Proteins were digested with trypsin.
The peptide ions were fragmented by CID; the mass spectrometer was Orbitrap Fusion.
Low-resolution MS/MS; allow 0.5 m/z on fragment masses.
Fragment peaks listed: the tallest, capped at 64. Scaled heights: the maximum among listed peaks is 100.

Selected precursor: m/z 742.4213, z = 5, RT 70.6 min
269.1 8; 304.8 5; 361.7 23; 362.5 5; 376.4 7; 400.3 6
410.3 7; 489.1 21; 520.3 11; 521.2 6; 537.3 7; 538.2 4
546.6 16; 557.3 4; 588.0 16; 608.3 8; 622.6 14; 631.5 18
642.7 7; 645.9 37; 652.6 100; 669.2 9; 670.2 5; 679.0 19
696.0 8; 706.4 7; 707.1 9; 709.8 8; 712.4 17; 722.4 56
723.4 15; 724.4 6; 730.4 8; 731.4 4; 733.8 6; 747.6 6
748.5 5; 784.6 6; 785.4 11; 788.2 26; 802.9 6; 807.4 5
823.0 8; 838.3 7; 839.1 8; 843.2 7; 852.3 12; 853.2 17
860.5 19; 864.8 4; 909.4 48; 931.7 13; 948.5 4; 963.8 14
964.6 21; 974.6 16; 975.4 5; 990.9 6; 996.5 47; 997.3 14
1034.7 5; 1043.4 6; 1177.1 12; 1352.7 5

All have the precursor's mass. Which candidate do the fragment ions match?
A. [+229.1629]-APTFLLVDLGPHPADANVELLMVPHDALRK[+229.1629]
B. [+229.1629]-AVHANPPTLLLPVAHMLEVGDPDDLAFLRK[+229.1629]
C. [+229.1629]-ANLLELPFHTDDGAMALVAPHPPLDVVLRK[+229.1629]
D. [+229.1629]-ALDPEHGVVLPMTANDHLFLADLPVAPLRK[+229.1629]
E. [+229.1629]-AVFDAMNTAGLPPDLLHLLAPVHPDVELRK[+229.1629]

Option: B; peptide: [+229.1629]-AVHANPPTLLLPVAHMLEVGDPDDLAFLRK[+229.1629]. The b and y ions that match come to 3 for A, 33 for B, 5 for C, 6 for D and 10 for E.

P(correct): 0.99
Ion assignments: y1 = 376.4 | y3 = 645.9 | y6^2 = 489.1 | y7^2 = 546.6 | y9^2 = 652.6 | y10^2 = 709.8 | y12^2 = 788.2 | y13^2 = 852.3 | y14^2 = 909.4 | y15^2 = 974.6 | y16^2 = 1043.4 | y16^3 = 696.0 | y21^3 = 860.5 | y23^3 = 931.7 | y25^3 = 996.5 | b2 = 400.3 | b3 = 537.3 | b4 = 608.3 | b4^2 = 304.8 | b5 = 722.4 | b5^2 = 361.7 | b6^2 = 410.3 | b10^2 = 622.6 | b11^2 = 679.0 | b15^3 = 588.0 | b16^3 = 631.5 | b17^3 = 669.2 | b18^3 = 712.4 | b5+i = 723.4